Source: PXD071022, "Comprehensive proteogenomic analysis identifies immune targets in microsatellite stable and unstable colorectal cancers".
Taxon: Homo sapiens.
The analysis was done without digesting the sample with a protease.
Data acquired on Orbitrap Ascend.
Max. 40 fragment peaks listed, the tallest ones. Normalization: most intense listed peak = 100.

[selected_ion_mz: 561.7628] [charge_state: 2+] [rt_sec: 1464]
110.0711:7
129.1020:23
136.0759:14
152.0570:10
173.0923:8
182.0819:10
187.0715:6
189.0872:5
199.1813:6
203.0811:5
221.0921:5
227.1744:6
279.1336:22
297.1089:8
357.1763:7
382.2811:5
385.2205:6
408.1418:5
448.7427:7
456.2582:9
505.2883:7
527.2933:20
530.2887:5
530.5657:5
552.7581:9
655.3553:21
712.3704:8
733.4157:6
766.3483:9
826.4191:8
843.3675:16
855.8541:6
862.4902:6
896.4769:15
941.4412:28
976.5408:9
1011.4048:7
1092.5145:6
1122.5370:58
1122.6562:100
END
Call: REVAAQGNDY (almost certain, 99%)
Theoretical neutral mass: 1121.5102 Da
Mass error: +0.8 ppm
Intensity explained: 27%
From protein: E1A-binding protein p400 (EP400, Q96L91)
Position in protein: 2041-2050
Order not fixed by the main ion series: R1-V3
Fragment ions: 136.0759 is immonium Y, 182.0819 is y1, 297.1089 is y2, 385.2205 is b3, 456.2582 is b4, 527.2933 is b5, 552.7581 is parent-H2O++, 655.3553 is b6, 712.3704 is b7, 826.4191 is b8, 941.4412 is b9